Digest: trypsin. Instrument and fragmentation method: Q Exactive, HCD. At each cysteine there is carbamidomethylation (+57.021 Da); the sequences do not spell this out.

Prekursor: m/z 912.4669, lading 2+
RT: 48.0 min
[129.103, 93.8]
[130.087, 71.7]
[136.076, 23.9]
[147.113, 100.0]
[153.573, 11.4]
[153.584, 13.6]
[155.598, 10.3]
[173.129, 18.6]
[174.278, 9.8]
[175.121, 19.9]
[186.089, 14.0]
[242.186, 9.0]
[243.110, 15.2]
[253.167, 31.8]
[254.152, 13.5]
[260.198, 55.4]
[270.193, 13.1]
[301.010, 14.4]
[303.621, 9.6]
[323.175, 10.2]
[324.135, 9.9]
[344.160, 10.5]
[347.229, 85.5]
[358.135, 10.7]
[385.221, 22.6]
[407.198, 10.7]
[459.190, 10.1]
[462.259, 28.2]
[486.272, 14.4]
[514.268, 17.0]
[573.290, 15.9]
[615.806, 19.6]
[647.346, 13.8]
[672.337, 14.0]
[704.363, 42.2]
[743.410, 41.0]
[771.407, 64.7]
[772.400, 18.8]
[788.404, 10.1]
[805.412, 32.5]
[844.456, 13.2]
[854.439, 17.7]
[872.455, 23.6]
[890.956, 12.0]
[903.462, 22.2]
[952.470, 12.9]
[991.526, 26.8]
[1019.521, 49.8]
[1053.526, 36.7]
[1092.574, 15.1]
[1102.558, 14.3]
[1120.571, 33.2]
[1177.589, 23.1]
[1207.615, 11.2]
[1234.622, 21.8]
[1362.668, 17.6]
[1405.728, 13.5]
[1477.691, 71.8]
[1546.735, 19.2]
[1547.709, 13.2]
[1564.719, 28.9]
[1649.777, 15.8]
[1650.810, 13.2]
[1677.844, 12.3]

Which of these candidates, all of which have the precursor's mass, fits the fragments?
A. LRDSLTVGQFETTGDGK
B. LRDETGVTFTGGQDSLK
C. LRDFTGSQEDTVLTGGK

Answer: B, LRDETGVTFTGGQDSLK. b and y ions matched in the spectrum: 3 for A, 22 for B and 3 for C.

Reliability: almost certain, 99%
Matched peaks:
* 147.11 = y1
* 129.10 = y1-H2O
* 347.23 = y3
* 1477.69 = b14
* 130.09 = y1-NH3
* 771.41 = b7
* 260.20 = y2
* 1019.52 = b9
* 704.36 = y7
* 743.41 = a7
* 1053.53 = y10
* 1120.57 = b10
* 805.41 = y8
* 253.17 = b2-NH3
* 1564.72 = b15
* 462.26 = y4
* 991.53 = a9
* 872.46 = b8
* 1177.59 = b11
* 385.22 = b3
* 903.46 = prec-H2O²⁺
* 1234.62 = b12
* 1546.74 = b15-H2O
* 854.44 = b8-H2O
* 1362.67 = b13
* 514.27 = b4
* 573.29 = y5-NH3
* 243.11 = int. GGQ
* 1092.57 = a10
* 486.27 = a4
* 1102.56 = b10-H2O
* 672.34 = b6
* 186.09 = int. GQ
* 647.35 = y6
* 1547.71 = b15-NH3
* 844.46 = a8
* 270.19 = b2
* 952.47 = y9
* 1677.84 = b16
* 358.14 = int. GGQD
* 344.16 = int. TGGQ
* 242.19 = y2-H2O